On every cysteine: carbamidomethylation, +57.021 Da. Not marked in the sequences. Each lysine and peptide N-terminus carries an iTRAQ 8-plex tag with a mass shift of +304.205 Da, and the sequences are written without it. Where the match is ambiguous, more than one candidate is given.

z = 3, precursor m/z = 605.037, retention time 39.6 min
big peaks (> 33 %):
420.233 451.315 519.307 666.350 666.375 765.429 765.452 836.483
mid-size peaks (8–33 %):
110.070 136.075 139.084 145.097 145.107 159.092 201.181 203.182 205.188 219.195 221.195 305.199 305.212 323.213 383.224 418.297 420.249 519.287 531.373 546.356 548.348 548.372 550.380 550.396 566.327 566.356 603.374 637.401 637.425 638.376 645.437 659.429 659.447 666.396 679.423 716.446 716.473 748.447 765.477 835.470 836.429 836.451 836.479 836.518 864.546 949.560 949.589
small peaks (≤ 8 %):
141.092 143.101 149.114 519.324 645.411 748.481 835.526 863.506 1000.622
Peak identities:
* 451.315 = y1 +K
* 550.380 = y2 +V
* 637.425 = y3 +S
* 765.477 = y4 +Q
* 864.546 = y5 +V
* 420.233 = b1 +D
* 519.307 = b2 +V
* 666.375 = b3 +F
* 765.452 = b4 +V
* 836.483 = b5 +A
* 949.560 = b6 +I
* 748.447 = y4-NH3
* 638.376 = a3
* 305.212 = cleaved tag
Likeliest peptide: DVFVAIVQSVK
Probability correct: 99%
Calculated monoisotopic mass: 1812.0970 Da; Explained intensity: 42%; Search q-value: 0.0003; Species: Felis catus

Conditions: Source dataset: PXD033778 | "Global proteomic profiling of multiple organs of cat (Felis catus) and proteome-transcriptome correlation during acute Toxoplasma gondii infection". The sample is from Felis catus. Protease: trypsin. Recorded on TripleTOF 5600.